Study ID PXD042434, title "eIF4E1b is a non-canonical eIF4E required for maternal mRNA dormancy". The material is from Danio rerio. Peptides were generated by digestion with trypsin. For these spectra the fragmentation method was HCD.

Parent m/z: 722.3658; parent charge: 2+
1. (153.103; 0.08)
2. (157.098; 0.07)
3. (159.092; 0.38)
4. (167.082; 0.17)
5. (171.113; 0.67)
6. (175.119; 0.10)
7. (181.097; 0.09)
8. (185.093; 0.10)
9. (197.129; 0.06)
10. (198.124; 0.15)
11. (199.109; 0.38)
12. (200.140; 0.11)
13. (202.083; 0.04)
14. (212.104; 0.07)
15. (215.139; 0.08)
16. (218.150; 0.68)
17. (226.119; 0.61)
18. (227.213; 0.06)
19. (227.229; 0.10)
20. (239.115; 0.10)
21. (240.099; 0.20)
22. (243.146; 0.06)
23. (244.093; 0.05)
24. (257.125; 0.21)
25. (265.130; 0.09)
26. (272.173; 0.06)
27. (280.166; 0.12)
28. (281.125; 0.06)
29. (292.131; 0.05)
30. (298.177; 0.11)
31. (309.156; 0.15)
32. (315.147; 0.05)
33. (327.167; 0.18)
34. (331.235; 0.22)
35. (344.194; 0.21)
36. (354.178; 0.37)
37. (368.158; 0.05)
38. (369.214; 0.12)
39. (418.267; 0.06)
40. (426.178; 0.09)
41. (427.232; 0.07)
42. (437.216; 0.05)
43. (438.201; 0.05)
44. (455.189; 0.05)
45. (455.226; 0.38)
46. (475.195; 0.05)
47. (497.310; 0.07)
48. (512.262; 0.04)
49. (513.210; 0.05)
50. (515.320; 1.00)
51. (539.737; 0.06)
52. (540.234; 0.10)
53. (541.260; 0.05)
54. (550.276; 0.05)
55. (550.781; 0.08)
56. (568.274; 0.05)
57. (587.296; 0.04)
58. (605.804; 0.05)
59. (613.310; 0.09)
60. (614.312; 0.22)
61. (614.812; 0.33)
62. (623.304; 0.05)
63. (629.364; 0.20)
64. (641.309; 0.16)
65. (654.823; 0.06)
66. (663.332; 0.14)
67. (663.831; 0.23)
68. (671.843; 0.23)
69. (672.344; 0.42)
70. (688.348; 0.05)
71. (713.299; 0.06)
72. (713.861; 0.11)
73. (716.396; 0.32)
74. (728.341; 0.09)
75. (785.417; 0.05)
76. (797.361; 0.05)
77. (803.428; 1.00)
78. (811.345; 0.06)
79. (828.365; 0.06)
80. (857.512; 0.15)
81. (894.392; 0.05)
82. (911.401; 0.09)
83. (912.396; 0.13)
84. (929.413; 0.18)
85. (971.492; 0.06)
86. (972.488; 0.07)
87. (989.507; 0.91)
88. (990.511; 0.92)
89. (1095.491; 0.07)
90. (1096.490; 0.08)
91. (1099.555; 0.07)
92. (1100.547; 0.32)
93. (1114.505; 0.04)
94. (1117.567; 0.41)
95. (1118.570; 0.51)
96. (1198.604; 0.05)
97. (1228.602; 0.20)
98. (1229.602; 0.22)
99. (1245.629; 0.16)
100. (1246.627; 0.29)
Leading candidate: TPQQWSSNPSLAK, probability 0.99
Modifications: none
Formula: C63H98N18O21
Error: +1.1 ppm
Backbone bonds with an ion: 11 of 12
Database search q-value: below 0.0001
Measured neutral mass: 1442.717 Da
Explained peaks: 157.10 PS-CO internal; 159.09 immonium W; 167.08 PS-H2O internal; 171.11 a2; 181.10 b2-H2O; 185.09 PS internal; 198.12 PQ-CO internal; 199.11 b2; 200.14 y2-H2O; 202.08 SN internal; 212.10 NP internal; 218.15 y2; 226.12 PQ internal; 257.13 QQ internal; 280.17 PSL-H2O internal; 298.18 PSL internal; 309.16 b3-H2O; 315.15 QW internal; 327.17 b3; 331.24 y3; 354.18 PQQ internal; 369.21 PSLA internal; 418.27 y4; 427.23 a4; 437.22 b4-H2O; 438.20 b4-NH3; 455.23 b4; 475.20 WSSN internal; 497.31 y5-H2O; 515.32 y5; 550.28 y10-H2O 2+; 613.31 a5; 614.31 y11-H2O 2+; 614.81 y11-H2O 2+ M+1; 629.36 y6; 641.31 b5; 663.33 y12-NH3 2+; 663.83 y12-NH3 2+ M+1; 671.84 y12 2+; 716.40 y7; 728.34 b6; 785.42 y8-H2O; 797.36 b7-H2O; 803.43 y8; 911.40 b8-H2O; 929.41 b8; 971.49 y9-H2O; 972.49 y9-NH3; 989.51 y9; 990.51 y9 M+1; 1095.49 b10-H2O; 1096.49 b10-H2O M+1; 1099.56 y10-H2O; 1100.55 y10-NH3; 1117.57 y10; 1118.57 y10 M+1; 1228.60 y11-NH3; 1229.60 y11-NH3 M+1; 1245.63 y11